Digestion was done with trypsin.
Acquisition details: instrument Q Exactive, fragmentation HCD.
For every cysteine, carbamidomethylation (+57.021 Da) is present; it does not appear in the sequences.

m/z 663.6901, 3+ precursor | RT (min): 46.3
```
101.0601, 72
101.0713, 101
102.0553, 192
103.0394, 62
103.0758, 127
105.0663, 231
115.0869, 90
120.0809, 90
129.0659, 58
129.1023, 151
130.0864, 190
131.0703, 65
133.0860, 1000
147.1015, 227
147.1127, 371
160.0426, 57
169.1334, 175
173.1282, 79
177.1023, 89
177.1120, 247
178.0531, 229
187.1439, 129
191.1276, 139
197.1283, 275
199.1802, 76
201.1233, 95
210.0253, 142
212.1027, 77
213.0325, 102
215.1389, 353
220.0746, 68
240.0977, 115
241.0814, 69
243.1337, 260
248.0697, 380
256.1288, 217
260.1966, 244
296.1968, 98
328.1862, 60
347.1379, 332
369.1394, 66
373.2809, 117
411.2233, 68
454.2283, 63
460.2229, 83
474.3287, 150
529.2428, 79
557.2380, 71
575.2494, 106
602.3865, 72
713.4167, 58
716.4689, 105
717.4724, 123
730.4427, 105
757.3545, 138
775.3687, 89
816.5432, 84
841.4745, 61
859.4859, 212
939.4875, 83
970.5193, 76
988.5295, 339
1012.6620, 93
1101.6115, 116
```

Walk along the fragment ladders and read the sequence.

Precursor m/z 663.6901 at 3+ works out to 1988.048 Da neutral mass.

We read the y series from the C-terminus, starting from water plus a proton (19.018):
y1 147.1127: +128.0949 = K
y2 260.1966: +113.0839 = L/I
y3 373.2809: +113.0843 = L/I
y4 474.3287: +101.0478 = T
y5 602.3865: +128.0578 = Q
y6 730.4427: +128.0562 = Q
y7 859.4859: +129.0432 = E
y8 988.5295: +129.0436 = E
y9 1101.6115: +113.0820 = L/I
MH+ exceeds the last y ion by 887.44, corresponding to a gap, left open

From a start of one proton (1.007), the b ions read from the N-terminal end:
b2 248.0697: +247.0624 = a mass that would fit C(+57.02) + S
b3 347.1379: +99.0682 = V
b4 460.2229: +113.0850 = L/I
b5 575.2494: +115.0265 = D
b7 775.3687: +200.1193 = a mass that would fit L/I + S, or T + V

Between the cleavages of b 775.3687 and y 1101.6115, by the precursor mass: 113.08 = L/I

Result: <247.0624>VLD<200.1193>LLEEQQTLLK, incomplete where a mass is shown. I and L are not distinguished.

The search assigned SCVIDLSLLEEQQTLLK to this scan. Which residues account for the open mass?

247.0624 = SC(cam) (calculated 247.063)
200.1193 = LS (calculated 200.116)
Calculated mass 1988.050 Da; observed 1988.048 Da.

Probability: 99%
Marked peaks: 101.0713 is imm. Q, 102.0553 is imm. E, 129.1023 is y1-H2O, 130.0864 is y1-NH3, 147.1127 is y1, 187.1439 is y3(2+), 220.0746 is a2, 248.0697 is b2, 260.1966 is y2, 328.1862 is internal VID, 347.1379 is b3, 373.2809 is y3, 460.2229 is b4, 474.3287 is y4, 557.2380 is b5-H2O, 575.2494 is b5, 602.3865 is y5, 713.4167 is y6-NH3, 730.4427 is y6, 757.3545 is b7-H2O, 775.3687 is b7, 841.4745 is y7-H2O, 859.4859 is y7, 970.5193 is y8-H2O, 988.5295 is y8, 1101.6115 is y9